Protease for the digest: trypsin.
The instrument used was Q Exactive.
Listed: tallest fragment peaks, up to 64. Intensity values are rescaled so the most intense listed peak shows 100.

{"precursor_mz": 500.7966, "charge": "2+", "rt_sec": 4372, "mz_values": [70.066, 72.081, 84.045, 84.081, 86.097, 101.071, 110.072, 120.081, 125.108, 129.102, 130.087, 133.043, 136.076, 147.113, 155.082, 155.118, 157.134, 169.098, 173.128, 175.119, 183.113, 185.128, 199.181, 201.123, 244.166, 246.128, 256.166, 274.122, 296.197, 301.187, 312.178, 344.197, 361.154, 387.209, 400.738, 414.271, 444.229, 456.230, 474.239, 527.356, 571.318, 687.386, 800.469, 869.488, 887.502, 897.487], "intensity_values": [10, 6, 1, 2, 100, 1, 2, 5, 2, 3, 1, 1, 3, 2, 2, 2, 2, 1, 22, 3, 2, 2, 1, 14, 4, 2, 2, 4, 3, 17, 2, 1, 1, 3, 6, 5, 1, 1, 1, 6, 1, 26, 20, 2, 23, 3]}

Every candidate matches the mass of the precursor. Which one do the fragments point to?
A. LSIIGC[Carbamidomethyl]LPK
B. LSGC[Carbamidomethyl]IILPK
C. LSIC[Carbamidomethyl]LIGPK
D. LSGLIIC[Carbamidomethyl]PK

C: LSIC[Carbamidomethyl]LIGPK.

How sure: 0.99
Ions assigned: immonium P (70.066), immonium K-17 (84.081), immonium L/I (86.097), y1-18 (129.102), y1-17 (130.087), immonium C(cam) (133.043), y1 (147.113), internal GP (155.082), a2 (173.128), b2-18 (183.113), b2 (201.123), y2 (244.166), internal IC[Carbamidomethyl]-28 (246.128), internal IC[Carbamidomethyl] (274.122), b3-18 (296.197), y3 (301.187), y6^2 (344.197), internal SIC[Carbamidomethyl] (361.154), internal IC[Carbamidomethyl]L (387.209), y7^2 (400.738), y4 (414.271), internal C[Carbamidomethyl]LIG (444.229), b4-18 (456.230), b4 (474.239), y5 (527.356), y6 (687.386), y7 (800.469), y8-18 (869.488), y8 (887.502)